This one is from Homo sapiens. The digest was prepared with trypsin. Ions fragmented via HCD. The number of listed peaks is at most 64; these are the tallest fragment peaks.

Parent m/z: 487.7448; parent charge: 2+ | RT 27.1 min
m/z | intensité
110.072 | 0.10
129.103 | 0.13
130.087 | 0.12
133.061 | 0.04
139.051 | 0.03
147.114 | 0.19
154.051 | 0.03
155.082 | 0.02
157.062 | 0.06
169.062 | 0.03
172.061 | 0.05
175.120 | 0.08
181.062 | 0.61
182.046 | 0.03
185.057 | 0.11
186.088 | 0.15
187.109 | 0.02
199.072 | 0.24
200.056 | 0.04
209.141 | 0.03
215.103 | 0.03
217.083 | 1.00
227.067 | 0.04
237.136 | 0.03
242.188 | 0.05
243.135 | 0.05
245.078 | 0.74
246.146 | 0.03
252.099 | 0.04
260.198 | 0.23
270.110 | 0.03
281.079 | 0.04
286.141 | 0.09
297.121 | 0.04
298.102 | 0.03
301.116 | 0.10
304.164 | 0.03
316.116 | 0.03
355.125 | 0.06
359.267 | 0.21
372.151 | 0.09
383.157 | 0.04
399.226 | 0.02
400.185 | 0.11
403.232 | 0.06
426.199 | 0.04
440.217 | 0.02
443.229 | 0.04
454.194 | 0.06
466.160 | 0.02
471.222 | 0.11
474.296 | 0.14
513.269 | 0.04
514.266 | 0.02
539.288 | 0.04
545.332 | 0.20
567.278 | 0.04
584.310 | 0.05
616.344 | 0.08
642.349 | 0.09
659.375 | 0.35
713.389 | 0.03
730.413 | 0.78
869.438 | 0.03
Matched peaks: 147.114 = y1; 260.198 = y2; 359.267 = y3; 474.296 = y4; 545.332 = y5; 659.375 = y6; 730.413 = y7; 245.078 = b2; 316.116 = b3; 129.103 = y1-18; 130.087 = y1-17; 242.188 = y2-18; 642.349 = y6-17; 713.389 = y7-17; 227.067 = b2-18; 298.102 = b3-18; 217.083 = a2; 186.088 = internal AN; 187.109 = internal DV-28; 215.103 = internal DV; 286.141 = internal ADV; 301.116 = internal NAD; 372.151 = internal ANAD; 399.226 = internal ADVL; 400.185 = internal NADV
Best candidate: N(+0.98)EANADVLK
Confidence: 0.99
Alternative assignments: none
Mods: deamidation on N1
Backbone bonds with an ion: 7 of 8
Measured neutral mass: 973.475 Da